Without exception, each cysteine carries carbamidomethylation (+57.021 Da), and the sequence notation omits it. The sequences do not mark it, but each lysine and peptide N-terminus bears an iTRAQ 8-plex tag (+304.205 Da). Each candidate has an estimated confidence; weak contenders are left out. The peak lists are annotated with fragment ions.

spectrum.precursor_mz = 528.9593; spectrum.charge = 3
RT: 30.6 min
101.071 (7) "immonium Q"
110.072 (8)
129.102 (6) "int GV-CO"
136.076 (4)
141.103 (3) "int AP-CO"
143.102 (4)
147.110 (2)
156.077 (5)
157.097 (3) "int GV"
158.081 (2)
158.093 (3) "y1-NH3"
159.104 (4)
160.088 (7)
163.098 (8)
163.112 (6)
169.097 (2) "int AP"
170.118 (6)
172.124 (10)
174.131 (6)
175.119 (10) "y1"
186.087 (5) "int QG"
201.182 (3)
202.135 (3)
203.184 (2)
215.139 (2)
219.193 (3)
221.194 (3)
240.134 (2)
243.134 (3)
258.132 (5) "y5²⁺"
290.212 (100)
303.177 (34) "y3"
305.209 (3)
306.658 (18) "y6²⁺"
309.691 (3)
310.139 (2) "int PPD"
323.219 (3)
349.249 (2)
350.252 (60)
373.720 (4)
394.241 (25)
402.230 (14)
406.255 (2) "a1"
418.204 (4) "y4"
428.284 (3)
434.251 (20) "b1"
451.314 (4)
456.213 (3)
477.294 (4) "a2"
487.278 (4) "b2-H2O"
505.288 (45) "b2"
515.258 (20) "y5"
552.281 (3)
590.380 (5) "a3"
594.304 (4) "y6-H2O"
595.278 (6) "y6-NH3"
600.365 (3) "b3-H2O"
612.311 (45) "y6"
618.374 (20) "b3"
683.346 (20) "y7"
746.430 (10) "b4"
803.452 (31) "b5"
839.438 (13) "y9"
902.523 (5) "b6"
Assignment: EALQGVAPPDGAR
Certainty: 0.99
Chemical formula: C61[13C]7H113N20[15N]O22
Mass error: -0.9 ppm
Bonds covered: 11 of 12
Protein match: Angiotensin-converting enzyme (C7M84_002895, A0A3R7PPB7)
Residues: 386-398
Species: Penaeus vannamei
Observed mass: 1583.856 Da
Order taken from the database: G11-A12

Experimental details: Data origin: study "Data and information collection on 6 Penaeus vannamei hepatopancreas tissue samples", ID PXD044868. Species: Penaeus vannamei. The sample: material: hepatopancreas; treatment: white spot syndrome virus infection; time: 12 h post infection. Digestion protease: trypsin. Measurements were performed with Q Exactive HF as the instrument.